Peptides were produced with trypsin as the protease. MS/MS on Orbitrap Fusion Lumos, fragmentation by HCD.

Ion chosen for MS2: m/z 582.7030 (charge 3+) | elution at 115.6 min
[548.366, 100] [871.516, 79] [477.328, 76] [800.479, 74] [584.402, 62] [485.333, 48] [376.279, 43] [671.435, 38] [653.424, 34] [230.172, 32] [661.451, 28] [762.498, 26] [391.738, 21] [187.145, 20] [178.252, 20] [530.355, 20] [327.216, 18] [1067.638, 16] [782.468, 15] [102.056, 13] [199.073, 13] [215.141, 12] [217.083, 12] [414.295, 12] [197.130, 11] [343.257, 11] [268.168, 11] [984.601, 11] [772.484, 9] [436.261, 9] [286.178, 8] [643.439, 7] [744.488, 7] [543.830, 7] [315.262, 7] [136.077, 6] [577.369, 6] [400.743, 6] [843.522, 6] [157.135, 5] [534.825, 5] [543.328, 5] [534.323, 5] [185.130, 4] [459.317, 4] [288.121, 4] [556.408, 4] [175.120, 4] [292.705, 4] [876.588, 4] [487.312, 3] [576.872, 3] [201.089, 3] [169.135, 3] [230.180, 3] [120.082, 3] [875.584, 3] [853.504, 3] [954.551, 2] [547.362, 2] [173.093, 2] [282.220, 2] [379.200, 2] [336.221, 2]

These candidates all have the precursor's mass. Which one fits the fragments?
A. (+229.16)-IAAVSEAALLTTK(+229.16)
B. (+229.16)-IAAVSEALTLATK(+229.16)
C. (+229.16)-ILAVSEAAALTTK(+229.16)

Chosen: B ((+229.16)-IAAVSEALTLATK(+229.16)). b and y ions matched in the spectrum: 10 for A, 14 for B and 5 for C.

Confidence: 0.99
Fragment annotation:
y3: 548.366
b7: 871.516
y2: 477.328
b6: 800.479
b4: 584.402
b3: 485.333
y1: 376.279
b5: 671.435
b5-H2O: 653.424
intact tag: 230.172
y4: 661.451
y5: 762.498
int(LT-CO): 187.145
y3-H2O: 530.355
b9-H2O: 1067.638
b6-H2O: 782.468
E immonium: 102.056
int(SE-H2O): 199.073
int(LT): 215.141
int(SE): 217.083
b2: 414.295
int(LT-H2O): 197.130
b1: 343.257
int(ALT-H2O): 268.168
b8: 984.601
a6: 772.484
int(ALT): 286.178
y4-H2O: 643.439
y5-H2O: 744.488
a1: 315.262
a7: 843.522
int(AL-CO): 157.135
int(AL): 185.130
y2-H2O: 459.317
int(SEA): 288.121
a4: 556.408
int(EA): 201.089
y6: 875.584
b7-H2O: 853.504
int(AT): 173.093